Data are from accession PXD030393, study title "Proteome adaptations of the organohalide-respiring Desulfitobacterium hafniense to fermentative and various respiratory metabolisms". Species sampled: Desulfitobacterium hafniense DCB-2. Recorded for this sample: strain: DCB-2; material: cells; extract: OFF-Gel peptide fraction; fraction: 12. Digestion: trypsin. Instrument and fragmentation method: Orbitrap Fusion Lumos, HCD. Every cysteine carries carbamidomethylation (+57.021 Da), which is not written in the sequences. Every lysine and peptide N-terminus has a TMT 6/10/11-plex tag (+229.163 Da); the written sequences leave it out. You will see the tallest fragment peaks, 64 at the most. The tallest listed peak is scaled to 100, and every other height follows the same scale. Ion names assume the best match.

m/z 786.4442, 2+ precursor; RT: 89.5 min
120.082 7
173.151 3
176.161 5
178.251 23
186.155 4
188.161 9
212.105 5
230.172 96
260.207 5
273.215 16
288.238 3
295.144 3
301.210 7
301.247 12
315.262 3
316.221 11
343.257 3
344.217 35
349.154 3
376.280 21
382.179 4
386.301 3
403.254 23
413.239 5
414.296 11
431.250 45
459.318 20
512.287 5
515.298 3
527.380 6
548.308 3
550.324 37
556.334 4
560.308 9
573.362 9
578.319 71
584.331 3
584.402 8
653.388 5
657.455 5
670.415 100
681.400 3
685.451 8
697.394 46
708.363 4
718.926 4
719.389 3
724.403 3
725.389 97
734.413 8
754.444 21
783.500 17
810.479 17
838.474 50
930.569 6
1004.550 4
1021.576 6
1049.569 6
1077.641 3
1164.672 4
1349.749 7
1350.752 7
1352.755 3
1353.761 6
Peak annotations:
mz,ion
376.280,y1
734.413,y4
344.217,b1
431.250,b2
578.319,b3
725.389,b4
838.474,b5
1049.569,b7
459.318,y2-CH4SO
573.362,y3-CH4SO
670.415,y4-CH4SO
783.500,y5-CH4SO
930.569,y6-CH4SO
1077.641,y7-CH4SO
1164.672,y8-CH4SO
413.239,b2-H2O
560.308,b3-H2O
708.363,b4-NH3
316.221,a1
403.254,a2
550.324,a3
697.394,a4
810.479,a5
1021.576,a7
754.444,p-CH4SO++
212.105,int PN
295.144,int FF
382.179,int SFF
120.082,imm F
230.172,cleaved tag
Likeliest peptide: NSFFLPNM[Oxidation]K
Estimated confidence: almost certain
Mods: oxidation on M8
Monoisotopic mass: 1570.8583 Da
Matched intensity: 79%
Cleavages seen: 7 of 8
Protein match: S-layer domain protein (Dhaf_0491, B8FU09)